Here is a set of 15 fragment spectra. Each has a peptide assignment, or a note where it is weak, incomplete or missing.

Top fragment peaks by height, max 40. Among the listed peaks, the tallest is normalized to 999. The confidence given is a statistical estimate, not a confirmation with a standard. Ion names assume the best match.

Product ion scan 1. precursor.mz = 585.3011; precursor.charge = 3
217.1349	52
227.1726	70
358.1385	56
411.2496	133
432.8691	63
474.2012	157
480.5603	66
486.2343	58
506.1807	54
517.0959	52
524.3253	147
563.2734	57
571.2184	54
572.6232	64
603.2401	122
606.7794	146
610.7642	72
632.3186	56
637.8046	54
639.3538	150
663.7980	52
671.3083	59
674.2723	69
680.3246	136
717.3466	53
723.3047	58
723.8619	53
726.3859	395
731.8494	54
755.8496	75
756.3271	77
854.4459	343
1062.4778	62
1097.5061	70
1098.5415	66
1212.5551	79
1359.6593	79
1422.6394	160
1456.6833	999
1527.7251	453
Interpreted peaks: 227.1726 is b2, 411.2496 is y3, 524.3253 is y4, 603.2401 is int PFDNE, 606.7794 is y10++, 639.3538 is y5, 671.3083 is y11-H2O++, 680.3246 is y11++, 726.3859 is y6, 755.8496 is y13-NH3++, 854.4459 is y7, 1097.5061 is b10-H2O, 1212.5551 is y10, 1456.6833 is y12, 1527.7251 is y13
Interpretation: ILAPFDNEQSDLVHR [99%]
Backbone bonds with an ion: 9 of 14 | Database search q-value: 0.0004

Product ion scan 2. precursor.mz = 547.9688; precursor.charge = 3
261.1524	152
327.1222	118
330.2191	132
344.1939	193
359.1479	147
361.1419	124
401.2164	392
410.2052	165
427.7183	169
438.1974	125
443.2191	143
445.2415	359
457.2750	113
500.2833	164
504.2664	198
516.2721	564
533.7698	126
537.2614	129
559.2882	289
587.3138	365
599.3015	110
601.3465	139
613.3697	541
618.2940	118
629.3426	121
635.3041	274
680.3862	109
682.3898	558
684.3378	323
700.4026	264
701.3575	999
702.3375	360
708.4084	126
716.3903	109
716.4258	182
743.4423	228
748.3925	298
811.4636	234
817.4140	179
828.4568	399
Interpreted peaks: 261.1524 is y2, 344.1939 is b3, 401.2164 is b4, 427.7183 is y9-NH3++, 445.2415 is y4, 500.2833 is b5, 516.2721 is y5, 587.3138 is y6, 613.3697 is b6, 682.3898 is b7-H2O, 684.3378 is y7-NH3, 700.4026 is b7, 701.3575 is y7, 828.4568 is b9
Interpretation: PFVGVLSAGINAASPNK [99%]
Backbone bonds with an ion: 11 of 16 | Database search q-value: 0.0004

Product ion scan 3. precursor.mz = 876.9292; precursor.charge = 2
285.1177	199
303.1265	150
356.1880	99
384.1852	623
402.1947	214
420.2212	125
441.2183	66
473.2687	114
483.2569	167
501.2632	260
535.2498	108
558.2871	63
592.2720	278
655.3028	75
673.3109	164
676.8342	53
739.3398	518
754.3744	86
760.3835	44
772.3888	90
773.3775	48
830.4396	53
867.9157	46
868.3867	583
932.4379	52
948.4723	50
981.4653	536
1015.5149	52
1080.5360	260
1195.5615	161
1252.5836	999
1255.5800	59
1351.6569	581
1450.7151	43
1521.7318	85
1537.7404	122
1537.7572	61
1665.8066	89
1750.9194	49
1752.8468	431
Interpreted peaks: 285.1177 is b3-H2O, 303.1265 is b3, 384.1852 is b4-H2O, 402.1947 is b4, 420.2212 is y3, 473.2687 is a5, 483.2569 is b5-H2O, 501.2632 is b5, 535.2498 is y4, 558.2871 is b6, 592.2720 is y5, 655.3028 is b7-H2O, 673.3109 is b7, 739.3398 is y6, 754.3744 is b8-H2O, 760.3835 is y14-H2O++, 772.3888 is b8, 867.9157 is precursor-H2O++, 868.3867 is y7, 981.4653 is y8, 1080.5360 is y9, 1195.5615 is y10, 1252.5836 is y11, 1351.6569 is y12, 1450.7151 is y13, 1537.7572 is y14, 1665.8066 is y15, 1752.8468 is precursor
Interpretation: SQSVVGDVLEFGN[Deamidated]SWK [99%]
Backbone bonds with an ion: 13 of 15 | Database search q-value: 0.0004

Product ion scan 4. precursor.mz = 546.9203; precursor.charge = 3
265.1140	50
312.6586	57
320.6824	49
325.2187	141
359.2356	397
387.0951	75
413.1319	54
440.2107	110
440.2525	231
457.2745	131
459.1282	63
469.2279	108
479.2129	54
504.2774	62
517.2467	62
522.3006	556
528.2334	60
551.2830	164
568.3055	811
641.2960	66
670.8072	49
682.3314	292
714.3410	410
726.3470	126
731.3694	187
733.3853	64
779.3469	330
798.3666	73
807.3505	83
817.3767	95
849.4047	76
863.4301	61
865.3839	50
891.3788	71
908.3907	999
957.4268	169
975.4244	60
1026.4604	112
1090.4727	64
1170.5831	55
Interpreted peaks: 325.2187 is b3, 359.2356 is y3, 387.0951 is int ED[Dehydrated]C[Carbamidomethyl], 440.2107 is int PVDQ, 440.2525 is b4, 479.2129 is b8++, 522.3006 is y4, 551.2830 is b5-NH3, 568.3055 is b5, 682.3314 is y5, 714.3410 is b6-NH3, 731.3694 is b6, 779.3469 is y6, 908.3907 is y7, 957.4268 is b8
Interpretation: KPVDQYED[Dehydrated]C[Carbamidomethyl]YLAR [85%]
Backbone bonds with an ion: 8 of 12 | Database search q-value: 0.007

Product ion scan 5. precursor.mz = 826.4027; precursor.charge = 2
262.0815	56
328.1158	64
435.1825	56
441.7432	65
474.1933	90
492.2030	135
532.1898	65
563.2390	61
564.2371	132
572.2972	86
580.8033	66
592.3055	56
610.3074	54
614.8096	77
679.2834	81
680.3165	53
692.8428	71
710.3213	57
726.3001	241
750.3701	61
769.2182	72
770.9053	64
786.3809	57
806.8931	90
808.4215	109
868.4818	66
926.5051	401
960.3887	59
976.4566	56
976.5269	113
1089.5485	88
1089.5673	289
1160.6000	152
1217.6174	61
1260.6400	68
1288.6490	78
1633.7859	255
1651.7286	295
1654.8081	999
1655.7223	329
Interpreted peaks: 435.1825 is y6, 474.1933 is y7-H2O, 492.2030 is y7, 563.2390 is y8, 572.2972 is b12-NH3++, 580.8033 is b12++, 692.8428 is b16-H2O++, 726.3001 is y9, 926.5051 is b10, 1089.5673 is b11, 1160.6000 is b12, 1217.6174 is b13, 1288.6490 is b14
Interpretation: VRPASSAASVYAGAGGSGS [90%]
Backbone bonds with an ion: 5 of 18 | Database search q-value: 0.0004

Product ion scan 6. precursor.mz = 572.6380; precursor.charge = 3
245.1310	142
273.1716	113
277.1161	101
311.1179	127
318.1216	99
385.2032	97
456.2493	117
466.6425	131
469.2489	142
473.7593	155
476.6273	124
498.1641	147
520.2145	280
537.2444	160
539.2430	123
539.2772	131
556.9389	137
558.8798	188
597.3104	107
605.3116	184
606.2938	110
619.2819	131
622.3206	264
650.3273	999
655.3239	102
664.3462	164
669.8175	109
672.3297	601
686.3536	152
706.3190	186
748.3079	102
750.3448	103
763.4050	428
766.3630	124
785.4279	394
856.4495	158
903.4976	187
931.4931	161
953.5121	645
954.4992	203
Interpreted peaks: 520.2145 is b5-NH3, 537.2444 is b5, 597.3104 is y5-H2O, 650.3273 is b6, 672.3297 is y6, 763.4050 is b7, 785.4279 is y7, 856.4495 is y8, 903.4976 is a9, 931.4931 is b9, 953.5121 is y9
Interpretation: LNDGHLIPALGFGTYK [90%]
Backbone bonds with an ion: 6 of 15 | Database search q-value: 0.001

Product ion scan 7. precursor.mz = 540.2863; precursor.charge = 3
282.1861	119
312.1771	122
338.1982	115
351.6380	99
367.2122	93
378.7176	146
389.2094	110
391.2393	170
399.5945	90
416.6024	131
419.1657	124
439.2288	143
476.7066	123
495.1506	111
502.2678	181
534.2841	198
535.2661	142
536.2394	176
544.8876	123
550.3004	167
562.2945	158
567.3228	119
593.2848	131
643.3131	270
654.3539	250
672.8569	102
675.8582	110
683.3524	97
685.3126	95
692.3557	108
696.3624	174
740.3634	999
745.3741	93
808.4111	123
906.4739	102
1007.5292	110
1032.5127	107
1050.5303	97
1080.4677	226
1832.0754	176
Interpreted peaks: 389.2094 is b7-H2O++, 439.2288 is y4, 534.2841 is b10++, 672.8569 is y13-NH3++, 696.3624 is y7, 906.4739 is b8-NH3, 1007.5292 is y10-NH3, 1050.5303 is b10-NH3
Interpretation: KESIHSIQGSIVSPH [60%]; VSWAEAREPRVYR [5%]

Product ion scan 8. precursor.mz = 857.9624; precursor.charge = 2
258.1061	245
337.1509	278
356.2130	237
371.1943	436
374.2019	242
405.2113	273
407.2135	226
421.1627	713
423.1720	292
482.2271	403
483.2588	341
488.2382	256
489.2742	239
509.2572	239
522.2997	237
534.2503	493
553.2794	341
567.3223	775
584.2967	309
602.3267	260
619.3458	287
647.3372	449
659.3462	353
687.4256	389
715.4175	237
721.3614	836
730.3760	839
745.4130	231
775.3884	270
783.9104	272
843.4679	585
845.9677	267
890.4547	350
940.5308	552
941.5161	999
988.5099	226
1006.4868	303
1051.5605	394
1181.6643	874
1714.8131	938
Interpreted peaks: 405.2113 is b3, 534.2503 is b4, 567.3223 is y5, 619.3458 is a5, 647.3372 is b5, 730.3760 is y6, 775.3884 is b6, 843.4679 is y7, 940.5308 is y8, 1051.5605 is y9-NH3, 1181.6643 is y10
Interpretation: LYQELQPLYLNLHA [99%]
Backbone bonds with an ion: 7 of 13 | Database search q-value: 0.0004

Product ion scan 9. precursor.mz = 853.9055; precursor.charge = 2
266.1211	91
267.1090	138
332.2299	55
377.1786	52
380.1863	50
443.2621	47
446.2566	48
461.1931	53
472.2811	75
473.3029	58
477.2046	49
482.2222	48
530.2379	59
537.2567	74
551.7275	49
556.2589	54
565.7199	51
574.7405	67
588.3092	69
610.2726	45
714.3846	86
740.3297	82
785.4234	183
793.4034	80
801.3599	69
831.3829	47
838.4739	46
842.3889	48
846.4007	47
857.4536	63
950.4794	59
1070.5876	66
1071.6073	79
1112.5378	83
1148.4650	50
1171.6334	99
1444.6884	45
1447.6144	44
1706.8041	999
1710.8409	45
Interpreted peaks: 267.1090 is b2, 380.1863 is b3, 446.2566 is y4, 574.7405 is b9++, 740.3297 is b6-H2O, 831.3829 is y7-NH3, 1112.5378 is y9, 1148.4650 is b9, 1447.6144 is b12, 1706.8041 is precursor
Interpretation: HQ[Deamidated]IQSYTC[Carbamidomethyl]EIDALK [85%]
Backbone bonds with an ion: 6 of 13 | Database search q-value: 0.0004

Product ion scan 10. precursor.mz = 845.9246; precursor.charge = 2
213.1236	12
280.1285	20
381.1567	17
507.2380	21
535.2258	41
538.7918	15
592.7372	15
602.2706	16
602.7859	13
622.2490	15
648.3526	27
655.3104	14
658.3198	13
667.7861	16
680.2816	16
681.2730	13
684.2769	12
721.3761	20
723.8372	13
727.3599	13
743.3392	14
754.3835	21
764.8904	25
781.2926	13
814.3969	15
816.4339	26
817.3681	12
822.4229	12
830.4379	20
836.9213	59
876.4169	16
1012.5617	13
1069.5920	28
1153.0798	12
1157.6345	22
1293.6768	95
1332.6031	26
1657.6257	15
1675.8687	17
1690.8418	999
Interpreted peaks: 535.2258 is b4, 602.2706 is b11++, 622.2490 is b5, 816.4339 is y7, 836.9213 is precursor-H2O++, 1012.5617 is y9, 1069.5920 is y10, 1293.6768 is y12, 1332.6031 is b12, 1690.8418 is precursor
Interpretation: YSFHSGPVAEQEIVK [99%]
Backbone bonds with an ion: 7 of 14 | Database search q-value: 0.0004

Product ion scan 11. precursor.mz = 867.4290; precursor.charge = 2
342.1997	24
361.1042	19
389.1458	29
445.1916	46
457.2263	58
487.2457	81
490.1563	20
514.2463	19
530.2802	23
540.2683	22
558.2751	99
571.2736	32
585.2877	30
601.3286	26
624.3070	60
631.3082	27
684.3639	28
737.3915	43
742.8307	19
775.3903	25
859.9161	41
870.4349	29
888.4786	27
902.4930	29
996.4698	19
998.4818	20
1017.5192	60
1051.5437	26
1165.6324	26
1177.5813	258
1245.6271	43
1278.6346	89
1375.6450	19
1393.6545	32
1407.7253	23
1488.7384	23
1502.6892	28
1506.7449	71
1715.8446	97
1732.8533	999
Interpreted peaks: 389.1458 is b3, 601.3286 is y6, 902.4930 is y9, 1017.5192 is y10, 1245.6271 is y12
Interpretation: LC[Carbamidomethyl]DVDIDTSIVNSGPK at M+1 [85%]
Backbone bonds with an ion: 5 of 15 | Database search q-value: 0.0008

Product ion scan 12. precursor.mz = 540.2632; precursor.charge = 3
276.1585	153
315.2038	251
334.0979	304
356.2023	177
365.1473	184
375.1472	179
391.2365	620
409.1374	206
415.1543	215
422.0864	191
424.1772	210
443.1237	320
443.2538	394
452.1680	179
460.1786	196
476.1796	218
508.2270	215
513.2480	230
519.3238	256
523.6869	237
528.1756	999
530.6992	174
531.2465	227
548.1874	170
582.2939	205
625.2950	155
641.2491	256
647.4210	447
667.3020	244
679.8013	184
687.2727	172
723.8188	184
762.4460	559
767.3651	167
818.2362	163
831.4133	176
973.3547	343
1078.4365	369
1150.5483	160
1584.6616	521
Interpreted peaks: 391.2365 is y3, 519.3238 is y4, 528.1756 is b5, 641.2491 is b6, 647.4210 is y5, 762.4460 is y6
Interpretation: M[Oxidation]PED[Dehydrated]GLSEDKKPFK [15%]; M[Oxidation]PE[Dehydrated]DGLSEDKKPFK [10%]; M[Oxidation]PEDGLS[Dehydrated]EDKKPFK [5%]; M[Oxidation]PEDGLSE[Dehydrated]DKKPFK [5%]

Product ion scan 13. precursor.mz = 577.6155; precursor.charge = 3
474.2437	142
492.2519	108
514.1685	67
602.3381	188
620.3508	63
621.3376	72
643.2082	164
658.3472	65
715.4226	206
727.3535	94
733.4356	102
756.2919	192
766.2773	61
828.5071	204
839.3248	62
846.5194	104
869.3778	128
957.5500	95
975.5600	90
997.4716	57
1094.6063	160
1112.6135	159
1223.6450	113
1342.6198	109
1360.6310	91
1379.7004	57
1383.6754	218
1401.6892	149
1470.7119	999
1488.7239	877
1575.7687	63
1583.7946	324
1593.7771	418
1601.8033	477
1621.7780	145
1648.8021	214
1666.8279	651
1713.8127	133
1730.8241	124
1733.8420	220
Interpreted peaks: no ion series assigned
Interpretation: unknown

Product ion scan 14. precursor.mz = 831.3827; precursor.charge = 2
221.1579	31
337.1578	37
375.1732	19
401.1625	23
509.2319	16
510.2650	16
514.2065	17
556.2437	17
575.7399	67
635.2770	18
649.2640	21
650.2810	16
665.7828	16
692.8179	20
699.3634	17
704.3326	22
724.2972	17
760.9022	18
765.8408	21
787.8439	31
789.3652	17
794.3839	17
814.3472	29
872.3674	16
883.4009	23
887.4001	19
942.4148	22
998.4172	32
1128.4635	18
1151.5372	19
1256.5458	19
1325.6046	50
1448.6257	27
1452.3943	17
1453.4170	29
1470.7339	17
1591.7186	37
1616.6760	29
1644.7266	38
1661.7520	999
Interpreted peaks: 337.1578 is b3, 575.7399 is b10++, 649.2640 is b11++, 883.4009 is y7, 998.4172 is y8, 1325.6046 is y11, 1661.7520 is precursor
Interpretation: AHQVVEDGYEFFAK with a sodium ion in place of a proton (+21.982 Da) (unlocalised) [40%]

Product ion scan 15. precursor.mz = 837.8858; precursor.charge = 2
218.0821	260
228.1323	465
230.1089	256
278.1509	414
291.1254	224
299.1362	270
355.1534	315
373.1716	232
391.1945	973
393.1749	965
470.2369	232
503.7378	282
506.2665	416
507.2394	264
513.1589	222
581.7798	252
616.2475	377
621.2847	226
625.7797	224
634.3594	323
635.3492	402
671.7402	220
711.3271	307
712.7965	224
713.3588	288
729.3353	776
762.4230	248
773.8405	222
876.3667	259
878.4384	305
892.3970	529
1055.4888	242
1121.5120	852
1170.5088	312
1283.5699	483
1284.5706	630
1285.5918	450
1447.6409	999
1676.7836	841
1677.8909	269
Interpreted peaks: 228.1323 is b2, 278.1509 is y2, 391.1945 is b3, 393.1749 is y3, 503.7378 is y8++, 506.2665 is y4, 634.3594 is y5, 762.4230 is y6, 1121.5120 is y9, 1284.5706 is y10, 1447.6409 is y11
Interpretation: NLYYDEDQKLN[Deamidated]MK [98%]
Backbone bonds with an ion: 9 of 12 | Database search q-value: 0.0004

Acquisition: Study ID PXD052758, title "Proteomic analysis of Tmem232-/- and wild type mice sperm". Sample species: Mus musculus. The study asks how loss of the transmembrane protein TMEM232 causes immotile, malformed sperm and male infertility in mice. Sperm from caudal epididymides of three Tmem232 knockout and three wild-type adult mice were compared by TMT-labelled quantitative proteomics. Digestion protease: trypsin. Spectra from timsTOF Pro. Where isotope peaks gave a fragment's charge, it was converted to its singly charged m/z.